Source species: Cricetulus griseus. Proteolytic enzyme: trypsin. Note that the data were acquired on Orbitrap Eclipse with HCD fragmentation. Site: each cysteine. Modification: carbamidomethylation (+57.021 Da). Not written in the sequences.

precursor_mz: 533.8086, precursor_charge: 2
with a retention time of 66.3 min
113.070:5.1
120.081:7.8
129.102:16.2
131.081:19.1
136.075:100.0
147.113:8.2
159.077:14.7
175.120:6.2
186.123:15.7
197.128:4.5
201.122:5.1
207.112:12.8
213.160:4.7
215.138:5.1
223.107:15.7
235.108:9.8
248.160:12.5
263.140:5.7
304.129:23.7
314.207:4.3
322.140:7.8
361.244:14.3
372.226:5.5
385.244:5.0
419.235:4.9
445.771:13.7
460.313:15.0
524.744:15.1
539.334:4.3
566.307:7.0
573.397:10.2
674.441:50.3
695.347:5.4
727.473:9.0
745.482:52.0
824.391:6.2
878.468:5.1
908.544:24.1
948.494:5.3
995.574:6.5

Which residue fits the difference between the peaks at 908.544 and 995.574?
Measured gap 87.030 versus residue mass 87.032: a match to serine (S).

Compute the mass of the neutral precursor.
Subtract 1.00728 from the m/z and multiply the result by 2: 1065.603 Da.

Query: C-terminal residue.
Lysine, i.e. K.

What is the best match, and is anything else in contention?
ASYATIVLTK [0.99]

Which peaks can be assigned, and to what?
y1-H2O = 129.10 | a2 = 131.08 | Imm-Y = 136.08 | y1 = 147.11 | b2 = 159.08 | int(TI-H2O) = 197.13 | int(YA-CO) = 207.11 | int(IV) = 213.16 | int(TI) = 215.14 | int(YA) = 235.11 | y2 = 248.16 | b3-H2O = 304.13 | int(TIV) = 314.21 | b3 = 322.14 | y3 = 361.24 | int(ATIV) = 385.24 | y8-H2O 2+ = 445.77 | y4 = 460.31 | y5 = 573.40 | y6 = 674.44 | y7-H2O = 727.47 | y7 = 745.48 | y8 = 908.54 | y9 = 995.57

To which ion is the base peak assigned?
Ion Imm-Y is the peak at m/z 136.075: the immonium ion of tyrosine.

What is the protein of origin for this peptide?
Microsomal glutathione S-transferase 1 (H671_8g19410, A0A061HWY0), residues 108 to 117 (shared; other genes: 1).